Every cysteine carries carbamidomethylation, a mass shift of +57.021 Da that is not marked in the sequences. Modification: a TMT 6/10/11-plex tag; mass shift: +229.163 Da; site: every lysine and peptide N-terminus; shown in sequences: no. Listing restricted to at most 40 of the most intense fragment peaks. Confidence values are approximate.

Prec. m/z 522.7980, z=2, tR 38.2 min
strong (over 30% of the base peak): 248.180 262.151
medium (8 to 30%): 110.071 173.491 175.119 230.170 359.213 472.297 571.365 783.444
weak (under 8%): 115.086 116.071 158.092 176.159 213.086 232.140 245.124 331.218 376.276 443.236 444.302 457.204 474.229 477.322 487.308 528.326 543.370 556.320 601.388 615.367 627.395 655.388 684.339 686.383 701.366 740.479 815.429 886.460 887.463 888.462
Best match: ELVPDSR (prob. 95%)
PTMs: only the fixed ones
Calculated mass: 1043.5814 Da
Mass error: +0.0 ppm
Matched intensity: 67%
Cleavages seen: 5 of 6
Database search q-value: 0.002
Peak assignments: y1 +R 175.12 | y2 +S 262.15 | y4 +PD 474.23 | y6 +LV 686.38 | b1 +E 359.21 | b2 +L 472.30 | b3 +V 571.37 | b5 +PD 783.44 | y1-NH3 158.09 | y2-NH3 245.12 | y4-NH3 457.20 | a1 331.22 | a2 444.30 | a3 543.37 | int. PD 213.09 | cleaved tag 230.17

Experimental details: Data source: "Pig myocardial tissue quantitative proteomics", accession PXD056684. Organism(s): Sus scrofa domesticus. Conditions of this sample: strain: Large White; material: myocardial tissue. Protein digestion was performed with trypsin. Recorded with HCD fragmentation (instrument: Orbitrap Fusion).